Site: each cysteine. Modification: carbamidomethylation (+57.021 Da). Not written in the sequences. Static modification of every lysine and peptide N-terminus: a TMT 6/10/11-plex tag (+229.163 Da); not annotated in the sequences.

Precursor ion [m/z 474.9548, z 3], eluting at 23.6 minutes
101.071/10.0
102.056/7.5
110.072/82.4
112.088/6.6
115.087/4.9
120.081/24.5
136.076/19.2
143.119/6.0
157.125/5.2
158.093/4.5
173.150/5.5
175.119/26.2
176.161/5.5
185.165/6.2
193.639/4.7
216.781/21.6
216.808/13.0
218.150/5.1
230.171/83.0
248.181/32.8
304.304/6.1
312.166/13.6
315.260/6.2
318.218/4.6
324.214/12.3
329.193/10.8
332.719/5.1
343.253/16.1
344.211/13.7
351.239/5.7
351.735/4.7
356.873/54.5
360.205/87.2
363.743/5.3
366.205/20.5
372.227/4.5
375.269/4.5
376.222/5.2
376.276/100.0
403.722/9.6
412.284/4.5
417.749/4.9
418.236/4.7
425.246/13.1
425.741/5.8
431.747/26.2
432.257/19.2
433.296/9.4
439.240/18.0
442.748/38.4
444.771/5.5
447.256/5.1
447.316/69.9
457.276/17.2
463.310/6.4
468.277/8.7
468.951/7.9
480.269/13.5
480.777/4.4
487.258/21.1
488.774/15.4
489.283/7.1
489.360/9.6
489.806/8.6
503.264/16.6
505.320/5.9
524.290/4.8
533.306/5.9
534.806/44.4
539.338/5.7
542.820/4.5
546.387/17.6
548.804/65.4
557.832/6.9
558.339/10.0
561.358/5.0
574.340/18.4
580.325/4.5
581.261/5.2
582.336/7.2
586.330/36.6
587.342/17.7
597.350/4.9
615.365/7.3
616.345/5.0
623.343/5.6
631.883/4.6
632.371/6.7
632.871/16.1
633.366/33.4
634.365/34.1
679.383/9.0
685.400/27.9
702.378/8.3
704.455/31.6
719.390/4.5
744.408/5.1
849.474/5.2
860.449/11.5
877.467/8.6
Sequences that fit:
1. RAFDSAVAK 0.99
Modified residues: only the fixed ones
Chemical formula: C58[13C]8H109N15[15N]2O17
Theoretical neutral mass: 1421.8396 Da
Bonds covered: 6 of 8
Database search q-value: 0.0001
From protein: MICOS complex subunit Mic60 (Immt, Q3KR86)
Organism: Rattus norvegicus
Precursor neutral mass: 1421.843 Da
Marked peaks: 112.088 is imm R-NH3; 120.081 is imm F; 193.639 is b1(2+); 230.171 is tag ion; 344.211 is y5-NH3(2+); 360.205 is b4(2+); 376.276 is y1; 403.722 is b5(2+); 439.240 is b6(2+); 447.316 is y2; 468.951 is p-H2O(3+); 480.269 is b7-NH3(2+); 488.774 is b7(2+); 524.290 is b8(2+); 546.387 is y3; 587.342 is b3-NH3; 702.378 is b4-NH3; 704.455 is y5; 719.390 is b4; 849.474 is a6; 860.449 is b6-NH3; 877.467 is b6

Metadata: The sample was prepared from Rattus norvegicus. Experimental condition: material: adenohypophysis; multiplexed conditions: negative control and GnRH (gonadorelin) treated. Cleaved with trypsin. Measured on Q Exactive HF (HCD).